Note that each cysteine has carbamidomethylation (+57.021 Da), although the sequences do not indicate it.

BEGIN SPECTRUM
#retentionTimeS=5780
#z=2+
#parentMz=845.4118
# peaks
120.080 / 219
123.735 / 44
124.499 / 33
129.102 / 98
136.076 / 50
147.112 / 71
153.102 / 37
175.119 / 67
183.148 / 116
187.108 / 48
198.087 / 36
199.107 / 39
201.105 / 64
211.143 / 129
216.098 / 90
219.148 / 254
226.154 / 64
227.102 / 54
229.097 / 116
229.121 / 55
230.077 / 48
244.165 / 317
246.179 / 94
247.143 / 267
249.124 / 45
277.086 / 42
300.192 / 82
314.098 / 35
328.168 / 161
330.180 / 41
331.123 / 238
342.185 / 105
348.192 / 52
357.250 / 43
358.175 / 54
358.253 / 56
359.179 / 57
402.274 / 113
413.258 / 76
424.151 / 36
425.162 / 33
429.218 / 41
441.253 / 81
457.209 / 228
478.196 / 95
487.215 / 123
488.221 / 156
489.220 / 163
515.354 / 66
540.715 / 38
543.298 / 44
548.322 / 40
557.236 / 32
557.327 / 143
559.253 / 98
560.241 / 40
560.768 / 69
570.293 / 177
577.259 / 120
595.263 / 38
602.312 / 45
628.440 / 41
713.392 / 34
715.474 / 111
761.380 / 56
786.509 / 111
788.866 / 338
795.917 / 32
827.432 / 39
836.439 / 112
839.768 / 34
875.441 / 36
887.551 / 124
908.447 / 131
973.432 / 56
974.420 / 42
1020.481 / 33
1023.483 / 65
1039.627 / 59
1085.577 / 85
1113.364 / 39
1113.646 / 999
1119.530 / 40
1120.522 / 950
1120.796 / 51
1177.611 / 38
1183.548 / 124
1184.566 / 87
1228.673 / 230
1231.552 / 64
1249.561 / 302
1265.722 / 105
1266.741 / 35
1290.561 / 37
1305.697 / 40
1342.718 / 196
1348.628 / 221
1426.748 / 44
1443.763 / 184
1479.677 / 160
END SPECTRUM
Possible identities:
1. IPMVEPDFTEELNR: 99%
Mods: none; Formula: C74H116N18O25S; Error: +0.6 ppm; Observed mass: 1688.809 Da
Marked peaks: imm. F 120.080, y1+ 175.119, a2+ 183.148, b2+ 211.143, int(PMV) 328.168, b3+ 342.185, a4+ 413.258, b4+ 441.253, int(PMVE) 457.209, y9++ 560.768, b5+ 570.293, y6+ 761.380, y13++ 788.866, y7+ 908.447, y8+ 1023.483, y9+ 1120.522, y10-H2O+ 1231.552, y10+ 1249.561, y11+ 1348.628, y12+ 1479.677

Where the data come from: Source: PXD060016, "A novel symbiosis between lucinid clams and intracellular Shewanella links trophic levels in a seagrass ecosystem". The sample: organism: Loripes orbiculatus with symbionts (Candidatus Thiodiazotropha taylori, Shewanella sp.); material: gill tissue; setting: intertidal seagrass sediment. The sample was digested using trypsin. Setup: Q Exactive HF, HCD.